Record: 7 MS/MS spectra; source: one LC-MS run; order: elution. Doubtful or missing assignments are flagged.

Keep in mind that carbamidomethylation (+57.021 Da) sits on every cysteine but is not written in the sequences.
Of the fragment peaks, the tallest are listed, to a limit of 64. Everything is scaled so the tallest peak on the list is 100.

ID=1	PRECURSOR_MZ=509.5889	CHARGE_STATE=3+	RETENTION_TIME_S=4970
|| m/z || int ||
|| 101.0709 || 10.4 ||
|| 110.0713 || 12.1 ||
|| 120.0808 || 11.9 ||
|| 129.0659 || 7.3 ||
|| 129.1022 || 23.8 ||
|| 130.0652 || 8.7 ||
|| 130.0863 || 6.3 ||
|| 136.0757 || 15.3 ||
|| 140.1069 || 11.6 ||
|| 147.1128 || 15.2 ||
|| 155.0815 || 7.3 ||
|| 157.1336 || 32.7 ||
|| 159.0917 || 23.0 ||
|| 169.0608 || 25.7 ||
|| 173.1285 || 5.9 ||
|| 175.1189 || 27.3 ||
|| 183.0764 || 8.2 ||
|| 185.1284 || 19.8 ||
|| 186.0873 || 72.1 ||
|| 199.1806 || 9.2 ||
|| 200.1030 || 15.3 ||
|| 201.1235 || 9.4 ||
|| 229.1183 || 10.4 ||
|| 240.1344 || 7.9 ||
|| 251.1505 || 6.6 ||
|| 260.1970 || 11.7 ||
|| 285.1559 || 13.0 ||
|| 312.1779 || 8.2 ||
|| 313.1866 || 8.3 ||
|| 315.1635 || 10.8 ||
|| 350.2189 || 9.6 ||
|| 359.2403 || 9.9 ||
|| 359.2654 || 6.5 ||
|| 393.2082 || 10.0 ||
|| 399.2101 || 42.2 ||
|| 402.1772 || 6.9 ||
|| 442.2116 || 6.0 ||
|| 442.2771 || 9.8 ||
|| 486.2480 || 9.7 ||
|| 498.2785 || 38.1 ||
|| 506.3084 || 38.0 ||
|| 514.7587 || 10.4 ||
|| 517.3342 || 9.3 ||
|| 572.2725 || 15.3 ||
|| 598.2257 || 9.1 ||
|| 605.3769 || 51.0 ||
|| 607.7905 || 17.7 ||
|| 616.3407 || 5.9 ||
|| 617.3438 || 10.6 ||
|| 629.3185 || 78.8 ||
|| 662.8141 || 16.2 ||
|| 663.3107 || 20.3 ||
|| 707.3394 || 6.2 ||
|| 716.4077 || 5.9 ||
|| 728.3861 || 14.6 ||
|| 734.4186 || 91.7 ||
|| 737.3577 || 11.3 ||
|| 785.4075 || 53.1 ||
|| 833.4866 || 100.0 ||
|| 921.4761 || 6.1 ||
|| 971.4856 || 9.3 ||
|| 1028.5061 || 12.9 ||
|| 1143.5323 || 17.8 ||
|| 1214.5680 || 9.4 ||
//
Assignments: 175.1189 y1, 312.1779 y2, 399.2101 y3, 498.2785 y4, 629.3185 y5, 315.1635 y5^2+, 728.3861 y6, 785.4075 y7, 393.2082 y7^2+, 971.4856 y8, 486.2480 y8^2+, 1028.5061 y9, 514.7587 y9^2+, 1143.5323 y10, 572.2725 y10^2+, 1214.5680 y11, 607.7905 y11^2+, 707.3394 y13^2+, 185.1284 b2, 313.1866 b3, 662.8141 y12-H2O^2+, 663.3107 y12-NH3^2+, 157.1336 a2, 200.1030 internal-AQ, 101.0709 Q immonium, 110.0713 H immonium, 159.0917 W immonium
Top hit: LAQAN(deam)GWGVMVSHR (confidence 99%)

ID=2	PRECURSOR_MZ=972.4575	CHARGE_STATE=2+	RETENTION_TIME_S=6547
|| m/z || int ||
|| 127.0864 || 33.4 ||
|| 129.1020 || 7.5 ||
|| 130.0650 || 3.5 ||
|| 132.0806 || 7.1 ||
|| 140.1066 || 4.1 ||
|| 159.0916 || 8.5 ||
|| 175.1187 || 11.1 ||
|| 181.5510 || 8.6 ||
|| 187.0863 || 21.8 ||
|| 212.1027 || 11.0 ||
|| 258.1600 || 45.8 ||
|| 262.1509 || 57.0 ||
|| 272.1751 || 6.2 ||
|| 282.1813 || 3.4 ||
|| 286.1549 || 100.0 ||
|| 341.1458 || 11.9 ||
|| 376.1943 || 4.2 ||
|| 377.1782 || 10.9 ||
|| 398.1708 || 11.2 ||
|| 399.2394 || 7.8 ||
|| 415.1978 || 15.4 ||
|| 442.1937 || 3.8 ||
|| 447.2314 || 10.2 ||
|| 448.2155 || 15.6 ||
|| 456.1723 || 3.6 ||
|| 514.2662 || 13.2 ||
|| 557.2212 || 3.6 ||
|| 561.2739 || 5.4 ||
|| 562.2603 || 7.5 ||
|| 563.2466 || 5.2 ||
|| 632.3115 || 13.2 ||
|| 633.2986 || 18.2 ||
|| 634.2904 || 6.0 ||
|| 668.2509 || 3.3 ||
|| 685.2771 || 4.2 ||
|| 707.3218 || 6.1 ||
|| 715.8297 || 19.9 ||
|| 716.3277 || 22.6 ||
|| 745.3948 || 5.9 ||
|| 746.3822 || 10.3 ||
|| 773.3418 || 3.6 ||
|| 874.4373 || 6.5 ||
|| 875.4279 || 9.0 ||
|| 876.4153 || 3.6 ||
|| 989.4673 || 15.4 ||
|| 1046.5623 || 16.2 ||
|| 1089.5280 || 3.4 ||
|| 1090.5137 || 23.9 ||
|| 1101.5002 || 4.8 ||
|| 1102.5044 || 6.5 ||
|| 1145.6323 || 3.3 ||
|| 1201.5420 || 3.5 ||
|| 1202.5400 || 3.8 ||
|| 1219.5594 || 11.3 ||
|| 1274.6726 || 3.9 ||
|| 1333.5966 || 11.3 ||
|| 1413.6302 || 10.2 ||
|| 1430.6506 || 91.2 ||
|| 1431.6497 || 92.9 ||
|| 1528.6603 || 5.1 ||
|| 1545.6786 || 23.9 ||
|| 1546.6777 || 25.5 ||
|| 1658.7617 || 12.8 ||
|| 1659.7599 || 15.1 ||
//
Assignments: 175.1187 y1, 262.1509 y2, 376.1943 y3, 447.2314 y4, 561.2739 y5, 632.3115 y6, 745.3948 y7, 874.4373 y8, 989.4673 y9, 1090.5137 y10, 1219.5594 y11, 1333.5966 y12, 1430.6506 y13, 715.8297 y13^2+, 1545.6786 y14, 773.3418 y14^2+, 1658.7617 y15, 286.1549 b2, 399.2394 b3, 514.2662 b4, 1201.5420 y11-H2O, 1413.6302 y13-NH3, 707.3218 y13-NH3^2+, 1528.6603 y14-NH3, 258.1600 a2, 212.1027 internal-PN, 341.1458 internal-PNE, 415.1978 internal-WLD, 442.1937 internal-PNET, 456.1723 internal-DPNE, 557.2212 internal-PNETN(deam), 159.0916 W immonium, 716.3277 y13^2+ 13C, 1202.5400 y11-H2O 13C, 1431.6497 y13 13C, 1546.6777 y14 13C, 1659.7599 y15 13C
Top hit: VWLDPNETN(deam)EIANANSR (confidence 50%); VWLDPNETNEIANAN(deam)SR (confidence 45%)
Too few site-determining ions to place the modification firmly.

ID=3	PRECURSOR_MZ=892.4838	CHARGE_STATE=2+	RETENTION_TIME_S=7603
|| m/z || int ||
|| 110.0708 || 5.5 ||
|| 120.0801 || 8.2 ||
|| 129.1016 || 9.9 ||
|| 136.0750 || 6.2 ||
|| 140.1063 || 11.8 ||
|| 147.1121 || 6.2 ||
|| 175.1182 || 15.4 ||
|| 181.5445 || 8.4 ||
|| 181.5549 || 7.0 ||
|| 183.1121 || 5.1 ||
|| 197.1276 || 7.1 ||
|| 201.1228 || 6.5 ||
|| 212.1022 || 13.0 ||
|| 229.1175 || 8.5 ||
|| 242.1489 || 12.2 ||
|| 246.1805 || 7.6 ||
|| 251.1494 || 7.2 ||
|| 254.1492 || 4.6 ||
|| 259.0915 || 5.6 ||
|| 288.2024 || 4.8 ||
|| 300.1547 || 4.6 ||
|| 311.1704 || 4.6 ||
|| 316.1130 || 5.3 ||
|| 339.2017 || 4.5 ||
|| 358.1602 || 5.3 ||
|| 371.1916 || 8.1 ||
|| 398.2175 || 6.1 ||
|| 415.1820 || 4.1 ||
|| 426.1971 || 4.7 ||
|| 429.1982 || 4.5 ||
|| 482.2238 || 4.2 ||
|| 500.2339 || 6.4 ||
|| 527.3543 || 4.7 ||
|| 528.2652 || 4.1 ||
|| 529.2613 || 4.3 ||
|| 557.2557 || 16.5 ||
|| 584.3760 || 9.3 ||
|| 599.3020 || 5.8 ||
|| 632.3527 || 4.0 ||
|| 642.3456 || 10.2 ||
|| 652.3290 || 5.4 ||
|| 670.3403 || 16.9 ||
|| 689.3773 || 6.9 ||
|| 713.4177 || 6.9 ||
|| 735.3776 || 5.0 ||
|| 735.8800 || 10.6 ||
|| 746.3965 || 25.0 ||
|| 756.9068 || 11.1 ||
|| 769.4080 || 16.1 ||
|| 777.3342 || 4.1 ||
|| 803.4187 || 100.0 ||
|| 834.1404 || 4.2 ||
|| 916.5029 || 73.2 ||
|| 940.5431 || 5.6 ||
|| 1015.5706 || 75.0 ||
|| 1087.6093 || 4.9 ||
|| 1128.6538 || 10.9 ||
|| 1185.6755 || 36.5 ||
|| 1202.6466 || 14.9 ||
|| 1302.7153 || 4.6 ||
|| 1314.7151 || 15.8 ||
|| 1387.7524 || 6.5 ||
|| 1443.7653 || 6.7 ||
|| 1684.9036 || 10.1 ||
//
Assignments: 147.1121 y1, 246.1805 y2, 527.3543 y4, 584.3760 y5, 713.4177 y6, 940.5431 y8, 1087.6093 y9, 1202.6466 y10, 756.9068 y13^2+, 201.1228 b2, 129.1016 y1-H2O, 642.3456 y11-H2O^2+, 183.1121 b2-H2O, 254.1492 b3-H2O, 120.0801 F immonium
Top hit: ISAPNVDFNLEGPK(prop)VK (confidence 40%); another sequence or form (confidence 60%)

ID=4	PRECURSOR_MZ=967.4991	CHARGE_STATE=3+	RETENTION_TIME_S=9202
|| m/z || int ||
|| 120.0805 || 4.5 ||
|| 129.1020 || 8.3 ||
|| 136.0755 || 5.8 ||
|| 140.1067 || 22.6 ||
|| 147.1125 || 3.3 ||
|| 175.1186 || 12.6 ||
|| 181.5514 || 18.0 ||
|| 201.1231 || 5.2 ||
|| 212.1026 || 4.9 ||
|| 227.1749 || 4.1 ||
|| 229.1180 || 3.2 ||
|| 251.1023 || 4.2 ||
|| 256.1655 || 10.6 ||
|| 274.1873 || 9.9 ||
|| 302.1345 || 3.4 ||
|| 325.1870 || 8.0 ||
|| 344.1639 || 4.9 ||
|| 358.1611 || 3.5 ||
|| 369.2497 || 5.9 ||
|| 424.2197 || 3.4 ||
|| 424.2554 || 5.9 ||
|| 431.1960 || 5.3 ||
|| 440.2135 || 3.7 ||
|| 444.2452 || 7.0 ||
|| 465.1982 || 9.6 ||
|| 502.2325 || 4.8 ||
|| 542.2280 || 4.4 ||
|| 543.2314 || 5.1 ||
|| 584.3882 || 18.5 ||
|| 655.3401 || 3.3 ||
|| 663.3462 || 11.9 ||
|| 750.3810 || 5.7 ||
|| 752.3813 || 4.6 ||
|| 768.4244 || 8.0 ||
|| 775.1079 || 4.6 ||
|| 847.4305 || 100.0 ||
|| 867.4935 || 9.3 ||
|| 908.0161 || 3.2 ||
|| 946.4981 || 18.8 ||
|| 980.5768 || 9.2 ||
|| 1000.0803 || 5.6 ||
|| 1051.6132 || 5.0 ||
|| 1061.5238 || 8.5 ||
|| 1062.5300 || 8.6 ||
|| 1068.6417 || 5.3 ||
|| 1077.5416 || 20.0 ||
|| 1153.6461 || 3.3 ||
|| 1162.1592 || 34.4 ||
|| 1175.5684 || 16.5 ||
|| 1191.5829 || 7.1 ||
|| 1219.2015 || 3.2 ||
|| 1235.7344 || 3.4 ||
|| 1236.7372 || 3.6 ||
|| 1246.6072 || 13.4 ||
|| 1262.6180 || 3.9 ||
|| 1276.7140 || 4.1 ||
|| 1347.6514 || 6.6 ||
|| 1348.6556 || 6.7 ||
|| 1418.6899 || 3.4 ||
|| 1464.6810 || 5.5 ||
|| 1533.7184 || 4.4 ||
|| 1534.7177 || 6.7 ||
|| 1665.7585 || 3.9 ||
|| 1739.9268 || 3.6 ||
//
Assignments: 175.1186 y1, 274.1873 y2, 663.3462 y5, 750.3810 y6, 847.4305 y7, 424.2197 y7^2+, 946.4981 y8, 1061.5238 y9, 1175.5684 y10, 1246.6072 y11, 1347.6514 y12, 1418.6899 y13, 1533.7184 y14, 201.1231 b2, 444.2452 b4, 655.3401 b6, 768.4244 b7, 867.4935 b8, 980.5768 b9, 1051.6132 b10, 1235.7344 b11, 212.1026 internal-PN, 229.1180 internal-EV, 256.1655 internal-AK(prop), 325.1870 internal-PNI, 369.2497 internal-IAK(prop), 424.2554 internal-PNIV, 431.1960 internal-K(prop)MD, 440.2135 internal-DPNI, 502.2325 internal-AK(prop)MD, 136.0755 Y immonium, 1062.5300 y9 13C, 1236.7372 b11 13C, 1348.6556 y12 13C, 1534.7177 y14 13C
Top hit: LSKDPNIVIAK(prop)MDATANDVPSPYEVR with an M+1 precursor (confidence 90%)

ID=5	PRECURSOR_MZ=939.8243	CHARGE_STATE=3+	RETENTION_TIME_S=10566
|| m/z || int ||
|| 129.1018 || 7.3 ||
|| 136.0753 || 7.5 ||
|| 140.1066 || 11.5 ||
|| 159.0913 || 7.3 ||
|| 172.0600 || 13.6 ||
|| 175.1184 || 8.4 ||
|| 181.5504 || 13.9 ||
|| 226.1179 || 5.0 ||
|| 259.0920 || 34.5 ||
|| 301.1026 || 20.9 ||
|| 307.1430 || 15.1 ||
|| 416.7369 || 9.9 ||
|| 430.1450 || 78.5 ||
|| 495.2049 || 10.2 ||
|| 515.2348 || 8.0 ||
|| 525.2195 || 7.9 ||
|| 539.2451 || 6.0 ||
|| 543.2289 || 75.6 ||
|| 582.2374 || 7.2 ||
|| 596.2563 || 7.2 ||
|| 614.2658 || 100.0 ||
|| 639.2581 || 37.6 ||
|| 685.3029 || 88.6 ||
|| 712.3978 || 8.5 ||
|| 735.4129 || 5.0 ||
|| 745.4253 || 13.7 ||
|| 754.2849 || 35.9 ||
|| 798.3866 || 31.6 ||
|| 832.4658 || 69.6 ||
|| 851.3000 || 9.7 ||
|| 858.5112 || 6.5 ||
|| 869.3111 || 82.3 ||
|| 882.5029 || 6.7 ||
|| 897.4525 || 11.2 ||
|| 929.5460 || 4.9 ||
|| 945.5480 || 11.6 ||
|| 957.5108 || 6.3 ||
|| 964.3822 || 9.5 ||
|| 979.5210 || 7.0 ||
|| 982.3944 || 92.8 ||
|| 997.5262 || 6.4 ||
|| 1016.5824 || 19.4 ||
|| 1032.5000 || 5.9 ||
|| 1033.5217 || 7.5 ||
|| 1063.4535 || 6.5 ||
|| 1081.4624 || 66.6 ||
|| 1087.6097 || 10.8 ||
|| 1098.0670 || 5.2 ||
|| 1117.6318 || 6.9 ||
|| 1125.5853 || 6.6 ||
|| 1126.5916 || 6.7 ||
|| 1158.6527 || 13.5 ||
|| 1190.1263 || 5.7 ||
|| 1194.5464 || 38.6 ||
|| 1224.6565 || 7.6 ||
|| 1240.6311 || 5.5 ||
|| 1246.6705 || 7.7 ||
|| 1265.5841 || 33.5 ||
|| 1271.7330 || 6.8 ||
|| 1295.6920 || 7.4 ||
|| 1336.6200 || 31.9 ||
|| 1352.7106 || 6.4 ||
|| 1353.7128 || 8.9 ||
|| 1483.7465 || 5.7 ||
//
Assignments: 175.1184 y1, 735.4129 y6, 832.4658 y7, 416.7369 y7^2+, 945.5480 y8, 1016.5824 y9, 1117.6318 y10, 1246.6705 y11, 712.3978 b6, 882.5029 b8, 997.5262 b9, 1125.5853 b10, 1224.6565 b11, 1295.6920 b12, 1352.7106 b13, 1483.7465 b14, 979.5210 b9-H2O, 1126.5916 b10 13C, 1353.7128 b13 13C
Top hit: DVDRIIGLDQVAGMSETALPGAFK(prop)TR with an M+1 precursor (confidence 90%)

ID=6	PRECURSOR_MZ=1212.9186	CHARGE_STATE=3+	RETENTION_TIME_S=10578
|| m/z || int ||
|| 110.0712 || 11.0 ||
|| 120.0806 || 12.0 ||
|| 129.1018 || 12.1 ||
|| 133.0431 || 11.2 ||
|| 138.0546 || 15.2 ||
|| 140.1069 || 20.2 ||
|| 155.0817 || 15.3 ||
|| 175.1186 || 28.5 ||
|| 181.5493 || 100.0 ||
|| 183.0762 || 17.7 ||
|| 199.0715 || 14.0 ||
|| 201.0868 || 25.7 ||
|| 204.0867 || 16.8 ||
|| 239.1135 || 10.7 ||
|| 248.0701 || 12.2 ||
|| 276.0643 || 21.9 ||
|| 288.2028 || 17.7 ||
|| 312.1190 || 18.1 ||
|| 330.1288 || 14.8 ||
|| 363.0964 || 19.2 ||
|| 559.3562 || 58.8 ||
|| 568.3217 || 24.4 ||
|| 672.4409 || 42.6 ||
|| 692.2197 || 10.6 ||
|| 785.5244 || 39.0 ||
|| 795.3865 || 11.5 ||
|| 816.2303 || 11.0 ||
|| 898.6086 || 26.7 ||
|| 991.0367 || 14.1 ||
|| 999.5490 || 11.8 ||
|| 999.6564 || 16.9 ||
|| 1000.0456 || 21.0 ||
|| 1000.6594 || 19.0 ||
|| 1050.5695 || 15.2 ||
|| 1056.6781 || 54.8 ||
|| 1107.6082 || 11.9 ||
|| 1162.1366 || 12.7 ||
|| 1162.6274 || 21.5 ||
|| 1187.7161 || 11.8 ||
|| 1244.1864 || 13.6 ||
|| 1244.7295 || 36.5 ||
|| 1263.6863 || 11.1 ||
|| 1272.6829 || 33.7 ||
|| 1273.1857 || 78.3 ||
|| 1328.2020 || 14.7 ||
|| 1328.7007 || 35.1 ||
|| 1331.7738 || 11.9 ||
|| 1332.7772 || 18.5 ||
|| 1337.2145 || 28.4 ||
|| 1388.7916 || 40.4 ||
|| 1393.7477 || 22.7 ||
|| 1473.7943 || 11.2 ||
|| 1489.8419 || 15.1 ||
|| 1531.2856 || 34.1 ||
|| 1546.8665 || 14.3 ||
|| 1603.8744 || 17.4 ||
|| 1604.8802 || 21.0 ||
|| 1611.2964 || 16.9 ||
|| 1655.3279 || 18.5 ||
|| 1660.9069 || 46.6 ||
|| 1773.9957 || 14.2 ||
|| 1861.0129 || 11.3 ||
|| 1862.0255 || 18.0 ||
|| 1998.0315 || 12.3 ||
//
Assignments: 175.1186 y1, 288.2028 y2, 559.3562 y4, 672.4409 y5, 785.5244 y6, 898.6086 y7, 999.6564 y8, 1056.6781 y9, 1187.7161 y10, 1244.7295 y11, 1331.7738 y12, 1388.7916 y13, 1489.8419 y14, 1546.8665 y15, 1603.8744 y16, 1660.9069 y17, 1773.9957 y18, 1861.0129 y19, 999.5490 y20^2+, 1272.6829 y25^2+, 201.0868 b2, 330.1288 b3, 692.2197 b6, 991.0367 y20-NH3^2+, 1263.6863 y25-H2O^2+, 1328.2020 y26-NH3^2+, 183.0762 b2-H2O, 312.1190 b3-H2O, 239.1135 internal-TH, 248.0701 internal-SC, 276.0643 internal-CD, 363.0964 internal-SCD, 110.0712 H immonium, 120.0806 F immonium, 133.0431 C(cam) immonium, 1000.0456 y20^2+ 13C, 1000.6594 y8 13C, 1273.1857 y25^2+ 13C, 1328.7007 y26-NH3^2+ 13C, 1332.7772 y12 13C, 1604.8802 y16 13C, 1862.0255 y19 13C
Top hit: EAESCDCLQGFQLTHSLGGGTGSGMGTLLISK(prop)IR (confidence 45%); EAESCDCLQGFQLTHSLGGGTGSGMGTLLLSK(prop)IR (confidence 45%)
The I/L forms fit the peaks equally well.

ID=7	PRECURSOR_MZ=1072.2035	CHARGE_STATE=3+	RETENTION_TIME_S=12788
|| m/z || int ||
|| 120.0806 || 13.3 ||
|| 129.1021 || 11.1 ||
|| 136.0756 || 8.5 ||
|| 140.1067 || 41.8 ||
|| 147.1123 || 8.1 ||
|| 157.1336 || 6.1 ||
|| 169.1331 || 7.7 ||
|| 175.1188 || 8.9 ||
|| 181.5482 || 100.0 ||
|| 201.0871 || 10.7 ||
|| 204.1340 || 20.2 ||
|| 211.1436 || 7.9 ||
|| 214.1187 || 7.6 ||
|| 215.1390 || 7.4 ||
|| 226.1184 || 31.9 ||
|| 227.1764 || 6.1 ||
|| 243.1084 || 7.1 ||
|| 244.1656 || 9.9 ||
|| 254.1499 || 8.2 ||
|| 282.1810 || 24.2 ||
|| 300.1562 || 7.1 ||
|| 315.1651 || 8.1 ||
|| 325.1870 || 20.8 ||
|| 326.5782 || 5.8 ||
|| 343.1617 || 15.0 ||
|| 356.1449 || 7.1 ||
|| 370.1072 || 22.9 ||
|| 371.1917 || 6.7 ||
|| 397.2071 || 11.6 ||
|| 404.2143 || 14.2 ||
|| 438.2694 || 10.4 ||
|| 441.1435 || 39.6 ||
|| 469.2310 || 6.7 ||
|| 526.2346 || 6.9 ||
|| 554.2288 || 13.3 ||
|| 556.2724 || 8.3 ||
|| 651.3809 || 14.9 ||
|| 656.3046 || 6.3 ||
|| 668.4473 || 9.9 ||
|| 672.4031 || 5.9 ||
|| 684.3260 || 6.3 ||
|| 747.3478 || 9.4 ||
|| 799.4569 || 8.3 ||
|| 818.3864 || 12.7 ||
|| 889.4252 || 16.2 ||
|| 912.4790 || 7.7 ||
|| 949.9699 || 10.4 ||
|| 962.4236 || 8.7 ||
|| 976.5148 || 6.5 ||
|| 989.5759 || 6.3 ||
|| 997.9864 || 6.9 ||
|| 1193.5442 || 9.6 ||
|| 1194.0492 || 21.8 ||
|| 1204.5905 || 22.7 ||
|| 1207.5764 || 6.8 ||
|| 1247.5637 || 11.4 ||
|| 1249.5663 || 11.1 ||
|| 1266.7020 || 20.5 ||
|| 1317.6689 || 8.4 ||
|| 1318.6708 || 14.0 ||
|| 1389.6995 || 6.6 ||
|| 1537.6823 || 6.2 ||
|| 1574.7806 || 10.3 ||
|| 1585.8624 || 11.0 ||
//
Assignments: 147.1123 y1, 204.1340 y2, 404.2143 y4, 747.3478 y7, 818.3864 y8, 889.4252 y9, 1204.5905 y11, 1317.6689 y12, 214.1187 b3, 343.1617 b4, 556.2724 b6, 684.3260 b7, 962.4236 b9, 1247.5637 b12, 129.1021 y1-H2O, 315.1651 y3-H2O, 300.1562 internal-AEV, 371.1917 internal-AAEV, 397.2071 internal-DPK(prop), 651.3809 internal-PK(prop)IANA, 136.0756 Y immonium
Top hit: AAAEVNQDYGLDPK(prop)IANAIMK(prop)AADEVAEGK (confidence 40%); another sequence or form (confidence 60%)

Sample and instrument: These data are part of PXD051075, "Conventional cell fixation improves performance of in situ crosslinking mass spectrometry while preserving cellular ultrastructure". The study's record names Escherichia coli and Homo sapiens. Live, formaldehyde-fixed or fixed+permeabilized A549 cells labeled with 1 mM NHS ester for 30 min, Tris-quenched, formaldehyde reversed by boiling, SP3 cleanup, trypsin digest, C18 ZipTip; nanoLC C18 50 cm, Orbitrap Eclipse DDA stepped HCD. Conditions of this sample: strain: A549; material: cells; treatment: 4% formaldehyde fixation; dose: 1 mM labeling reagent; time: 30 min labeling; medium: Ham's F-12K with 10% FBS. The sample was digested using trypsin. Spectra were recorded on Orbitrap Eclipse using HCD fragmentation.